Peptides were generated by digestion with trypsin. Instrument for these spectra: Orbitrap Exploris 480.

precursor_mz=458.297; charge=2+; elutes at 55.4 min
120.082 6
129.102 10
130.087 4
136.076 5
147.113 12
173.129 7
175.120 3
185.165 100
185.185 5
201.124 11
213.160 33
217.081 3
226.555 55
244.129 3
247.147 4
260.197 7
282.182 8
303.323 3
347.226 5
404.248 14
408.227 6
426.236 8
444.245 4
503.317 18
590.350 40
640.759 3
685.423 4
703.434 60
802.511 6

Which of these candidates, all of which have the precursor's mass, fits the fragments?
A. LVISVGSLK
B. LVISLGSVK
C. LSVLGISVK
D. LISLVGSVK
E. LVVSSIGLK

(A)
Ion types: b and y; matched: 9 for A, 6 for B, 4 for C, 2 for D and 5 for E.

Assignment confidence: 0.99
Identified fragments:
* 147.113 = y1
* 260.197 = y2
* 347.226 = y3
* 404.248 = y4
* 503.317 = y5
* 590.350 = y6
* 703.434 = y7
* 802.511 = y8
* 213.160 = b2
* 129.102 = y1-18
* 130.087 = y1-17
* 685.423 = y7-18
* 185.165 = a2
* 173.129 = IS-28 internal
* 201.124 = IS internal
* 244.129 = SVG internal